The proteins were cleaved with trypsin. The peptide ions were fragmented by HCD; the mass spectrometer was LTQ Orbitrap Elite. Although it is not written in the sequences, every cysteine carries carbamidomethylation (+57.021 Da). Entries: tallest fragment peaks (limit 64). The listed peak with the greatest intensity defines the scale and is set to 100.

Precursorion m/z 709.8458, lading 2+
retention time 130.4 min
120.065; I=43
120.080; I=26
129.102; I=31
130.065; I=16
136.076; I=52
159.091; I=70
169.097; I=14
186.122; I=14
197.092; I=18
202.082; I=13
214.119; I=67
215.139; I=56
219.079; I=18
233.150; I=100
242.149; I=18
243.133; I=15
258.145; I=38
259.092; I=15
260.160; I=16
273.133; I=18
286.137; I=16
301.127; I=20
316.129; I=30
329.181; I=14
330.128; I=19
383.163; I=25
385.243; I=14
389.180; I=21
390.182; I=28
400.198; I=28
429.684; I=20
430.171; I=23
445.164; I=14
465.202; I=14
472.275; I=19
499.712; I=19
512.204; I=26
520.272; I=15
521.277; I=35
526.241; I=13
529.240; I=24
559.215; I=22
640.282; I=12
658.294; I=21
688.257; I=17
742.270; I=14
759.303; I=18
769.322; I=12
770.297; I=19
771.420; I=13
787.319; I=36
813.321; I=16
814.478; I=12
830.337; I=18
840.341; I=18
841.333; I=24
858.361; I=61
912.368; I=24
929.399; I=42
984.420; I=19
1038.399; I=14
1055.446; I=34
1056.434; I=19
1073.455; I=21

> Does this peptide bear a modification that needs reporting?
No, none.

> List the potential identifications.
VNWEEEAASGLLT
Estimated confidence: very high, 99%

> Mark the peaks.
120.065 is y1, 233.150 is y2, 214.119 is b2, 400.198 is b3, 529.240 is b4, 787.319 is b6, 858.361 is b7, 929.399 is b8, 1073.455 is b10, 215.139 is y2-18, 385.243 is y4-18, 472.275 is y5-18, 197.092 is b2-17, 769.322 is b6-18, 770.297 is b6-17, 841.333 is b7-17, 912.368 is b8-17, 1055.446 is b10-18, 1056.434 is b10-17, 186.122 is a2, 258.145 is int. SGL, 259.092 is int. EE, 273.133 is int. NW-28, 301.127 is int. NW, 316.129 is int. WE, 329.181 is int. ASGL, 330.128 is int. EEA, 430.171 is int. NWE, 559.215 is int. NWEE, 159.091 is imm. W